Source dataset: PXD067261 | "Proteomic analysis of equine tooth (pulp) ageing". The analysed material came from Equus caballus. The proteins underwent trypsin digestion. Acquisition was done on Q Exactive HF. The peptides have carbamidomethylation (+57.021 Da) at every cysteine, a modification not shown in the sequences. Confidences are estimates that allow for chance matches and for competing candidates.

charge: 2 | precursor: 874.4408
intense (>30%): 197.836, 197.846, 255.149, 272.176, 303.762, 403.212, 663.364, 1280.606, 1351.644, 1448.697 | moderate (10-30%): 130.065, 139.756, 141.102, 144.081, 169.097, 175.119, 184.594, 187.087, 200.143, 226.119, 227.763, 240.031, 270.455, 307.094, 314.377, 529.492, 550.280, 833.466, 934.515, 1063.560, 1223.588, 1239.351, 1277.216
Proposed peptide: WLPAGCETAVLFPMR (0.99)
Molecular formula: C80H122N20O20S2 | Theoretical neutral mass: 1746.8586 Da | Share of listed intensity explained: 60% | Bonds covered: 11 of 14 | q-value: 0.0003 | Organism: Equus caballus | Precursor neutral mass: 1746.867 Da
Peak identities: {"141.102": "int PA-28", "169.097": "int PA", "175.119": "y1", "226.119": "int PAG", "272.176": "a2", "403.212": "y3", "550.280": "y4", "663.364": "y5", "833.466": "y7", "934.515": "y8", "1063.560": "y9", "1223.588": "y10", "1280.606": "y11", "1351.644": "y12", "1448.697": "y13"}